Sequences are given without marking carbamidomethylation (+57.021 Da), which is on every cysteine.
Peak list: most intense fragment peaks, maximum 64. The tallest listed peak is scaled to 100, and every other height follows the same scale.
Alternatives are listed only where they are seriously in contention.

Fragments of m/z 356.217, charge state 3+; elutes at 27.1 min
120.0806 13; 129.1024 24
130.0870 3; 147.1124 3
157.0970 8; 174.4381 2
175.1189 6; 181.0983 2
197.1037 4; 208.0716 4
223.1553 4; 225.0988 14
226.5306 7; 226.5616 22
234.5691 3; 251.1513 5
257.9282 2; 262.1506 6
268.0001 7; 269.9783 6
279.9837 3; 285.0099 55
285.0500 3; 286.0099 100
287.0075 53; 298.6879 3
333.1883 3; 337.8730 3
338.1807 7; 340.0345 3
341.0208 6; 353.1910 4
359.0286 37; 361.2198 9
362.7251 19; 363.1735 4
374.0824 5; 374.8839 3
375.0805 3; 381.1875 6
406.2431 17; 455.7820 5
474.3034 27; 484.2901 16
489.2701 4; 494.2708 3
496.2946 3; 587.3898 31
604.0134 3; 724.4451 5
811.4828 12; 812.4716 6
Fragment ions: y1 +R (175.1189), y2 +S (262.1506), y3 +V (361.2198), y4 +L (474.3034), y5 +I (587.3898), y6 +H (724.4451), y6(2+) (362.7251), y7 +S (811.4828), y7(2+) (406.2431), y8(2+) +V (455.7820), y9(2+) +G (484.2901), b2 +VG (157.0970), a2 (129.1024), int SHI (338.1807), int GVSH (381.1875)
Peptide matches:
  VGVSHILVSR - 0.99
Chemical formula: C47H83N15O13
Cleavages seen: 9 of 9
Measured neutral mass: 1065.629 Da
Residues the ladder does not order: none

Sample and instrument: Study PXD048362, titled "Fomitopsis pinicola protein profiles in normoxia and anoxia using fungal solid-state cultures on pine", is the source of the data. The biological material was derived from Fomitopsis pinicola. The enzyme used for digestion was trypsin. Source instrument: Orbitrap Exploris 480.